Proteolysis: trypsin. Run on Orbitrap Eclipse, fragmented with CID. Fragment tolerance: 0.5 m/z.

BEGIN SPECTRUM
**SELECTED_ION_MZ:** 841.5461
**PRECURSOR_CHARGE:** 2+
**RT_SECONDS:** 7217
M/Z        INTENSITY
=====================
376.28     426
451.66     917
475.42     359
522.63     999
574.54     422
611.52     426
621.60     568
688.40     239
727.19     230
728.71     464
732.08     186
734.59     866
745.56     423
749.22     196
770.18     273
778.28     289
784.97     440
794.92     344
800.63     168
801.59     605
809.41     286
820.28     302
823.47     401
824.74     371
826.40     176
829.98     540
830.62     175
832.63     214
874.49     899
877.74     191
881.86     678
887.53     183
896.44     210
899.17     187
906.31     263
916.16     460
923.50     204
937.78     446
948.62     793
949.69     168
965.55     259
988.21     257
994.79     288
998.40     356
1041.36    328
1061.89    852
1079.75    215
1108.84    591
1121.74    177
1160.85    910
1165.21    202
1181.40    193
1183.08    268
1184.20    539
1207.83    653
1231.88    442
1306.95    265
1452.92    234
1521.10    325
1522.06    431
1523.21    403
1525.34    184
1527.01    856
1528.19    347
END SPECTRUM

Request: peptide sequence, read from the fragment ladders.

The neutral mass calculated from the precursor m/z 841.5461 and charge 2+ is 1681.078 Da.

y series, reading in from the C-terminus, initial value water plus a proton (19.018):
y1 451.66: +432.64 = K(+304.21)
y2 522.63: +70.97 = A
y3 621.60: +98.97 = V
y4 734.59: +112.99 = L/I
y5 881.86: +147.27 = F
y6 994.79: +112.93 = L/I
y7 1108.84: +114.05 = N
y8 1207.83: +98.99 = V
y9 1306.95: +99.12 = V
Subtracting the last y ion from MH+: 375.13 = A with the terminal +304.21

The b series goes from the N-terminus, and its starting value is a proton (1.007):
b1 376.28: +375.27 = A with the terminal +304.21
b2 475.42: +99.14 = V
b3 574.54: +99.12 = V
b4 688.40: +113.86 = N
b5 801.59: +113.19 = L/I
b6 948.62: +147.03 = F
b7 1061.89: +113.27 = L/I
b8 1160.85: +98.96 = V
b9 1231.88: +71.03 = A
Delta (MH+ - H2O - last b): 432.19 = K(+304.21)

The matched peptide is [+304.2071]-AVVNLFLVAK[+304.2071], calculated mass 1681.079 Da. The mass differences alone cannot distinguish L from I.

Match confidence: 0.99
Ions assigned: 522.63: y2, 451.66: y1, 1160.85: b8, 734.59: y4, 1061.89: b7, 948.62: b6, 881.86: y5, 1207.83: y8, 801.59: b5, 1108.84: y7, 621.60: y3, 1231.88: b9, 376.28: b1, 574.54: b3, 475.42: b2, 994.79: y6, 1306.95: y9, 688.40: b4, 832.63: parent-H2O(2+), 949.69: b6+i